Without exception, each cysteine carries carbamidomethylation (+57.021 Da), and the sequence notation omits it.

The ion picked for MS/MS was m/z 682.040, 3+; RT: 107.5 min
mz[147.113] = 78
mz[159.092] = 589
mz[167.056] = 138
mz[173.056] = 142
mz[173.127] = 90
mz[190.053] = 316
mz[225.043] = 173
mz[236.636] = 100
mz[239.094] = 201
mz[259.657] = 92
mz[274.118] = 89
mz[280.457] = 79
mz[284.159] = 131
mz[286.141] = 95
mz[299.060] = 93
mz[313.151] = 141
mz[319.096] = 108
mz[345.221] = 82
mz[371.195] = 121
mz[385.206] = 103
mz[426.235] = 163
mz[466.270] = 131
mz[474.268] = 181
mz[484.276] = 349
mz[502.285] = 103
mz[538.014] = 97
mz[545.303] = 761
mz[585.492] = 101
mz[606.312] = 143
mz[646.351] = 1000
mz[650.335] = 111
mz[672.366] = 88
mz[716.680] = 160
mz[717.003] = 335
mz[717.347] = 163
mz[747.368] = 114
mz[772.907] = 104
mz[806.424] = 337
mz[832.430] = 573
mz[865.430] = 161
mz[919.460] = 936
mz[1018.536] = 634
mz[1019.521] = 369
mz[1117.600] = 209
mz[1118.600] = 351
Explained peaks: {"159.092": "W immonium", "173.127": "a2", "274.118": "SW internal", "284.159": "b3-H2O", "313.151": "PNT internal", "345.221": "y3", "371.195": "AEIG internal", "385.206": "b4-H2O", "426.235": "PNTI internal", "474.268": "y4", "484.276": "b5-H2O", "502.285": "b5", "545.303": "y5", "646.351": "y6", "832.430": "y7", "919.460": "y8", "1018.536": "y9", "1117.600": "y10"}
Shortlist:
#1 LSTTVPNTIVVSWTAEIGR 0.99
Modifications: none
Elemental formula: C91H150N24O29
Theoretical neutral mass: 2043.1001 Da
Share of listed intensity explained: 59%
Bond coverage: 9 of 18
Observed mass: 2043.098 Da
Residues the ladder does not order: L1-V5, P6-I9, I17-R19

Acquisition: Sample from Homo sapiens. Sample conditions: strain: U2OS; treatment: untreated; time: 0 h; extract: His10-SUMO-2 conjugate purification (denaturing). Digestion was done with trypsin. The experiment used HCD for fragmentation.